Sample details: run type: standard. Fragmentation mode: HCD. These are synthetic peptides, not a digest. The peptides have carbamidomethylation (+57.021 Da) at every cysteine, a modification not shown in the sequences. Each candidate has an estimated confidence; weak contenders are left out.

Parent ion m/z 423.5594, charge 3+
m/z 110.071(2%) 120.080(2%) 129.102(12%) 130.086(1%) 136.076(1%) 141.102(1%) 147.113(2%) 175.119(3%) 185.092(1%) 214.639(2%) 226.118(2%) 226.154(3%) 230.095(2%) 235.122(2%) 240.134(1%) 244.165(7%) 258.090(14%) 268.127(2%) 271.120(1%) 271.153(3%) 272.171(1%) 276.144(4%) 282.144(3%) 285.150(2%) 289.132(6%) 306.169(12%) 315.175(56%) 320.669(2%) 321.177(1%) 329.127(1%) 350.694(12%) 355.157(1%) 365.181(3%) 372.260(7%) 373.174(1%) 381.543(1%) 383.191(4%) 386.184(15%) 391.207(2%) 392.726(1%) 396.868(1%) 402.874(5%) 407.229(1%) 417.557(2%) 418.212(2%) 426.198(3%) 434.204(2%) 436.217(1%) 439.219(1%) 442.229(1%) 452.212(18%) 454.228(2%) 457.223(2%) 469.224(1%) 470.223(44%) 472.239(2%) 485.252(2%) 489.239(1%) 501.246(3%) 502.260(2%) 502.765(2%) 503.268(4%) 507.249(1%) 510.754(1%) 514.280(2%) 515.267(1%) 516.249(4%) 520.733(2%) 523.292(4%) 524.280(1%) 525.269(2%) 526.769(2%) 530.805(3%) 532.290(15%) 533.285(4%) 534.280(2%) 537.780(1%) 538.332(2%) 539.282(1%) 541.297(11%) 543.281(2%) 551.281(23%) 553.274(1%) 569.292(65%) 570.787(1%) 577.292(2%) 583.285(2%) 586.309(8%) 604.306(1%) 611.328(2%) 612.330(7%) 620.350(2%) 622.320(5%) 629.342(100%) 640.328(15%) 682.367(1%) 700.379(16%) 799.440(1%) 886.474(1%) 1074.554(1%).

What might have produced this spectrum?
1. PPSTSVAPCKPK, probability 99%

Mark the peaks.
147.113	y1
244.165	y2
372.260	y3
532.290	y4
629.342	y5
315.175	y5^2
700.379	y6
350.694	y6^2
799.440	y7
886.474	y8
1074.554	y10
537.780	y10^2
586.309	y11^2
391.207	y11^3
282.144	b3
383.191	b4
470.223	b5
569.292	b6
640.328	b7
129.102	y1-H2O
130.086	y1-NH3
226.154	y2-H2O
514.280	y4-H2O
515.267	y4-NH3
365.181	b4-H2O
452.212	b5-H2O
551.281	b6-H2O
622.320	b7-H2O
553.274	b11-NH3^2
442.229	a5
541.297	a6
612.330	a7
417.557	precursor-H2O^3
185.092	internal PS
230.095	internal PC-CO
258.090	internal PC
289.132	internal CK
329.127	internal APC
373.174	internal PSTS
386.184	internal PCK
457.223	internal APCK
472.239	internal PSTSV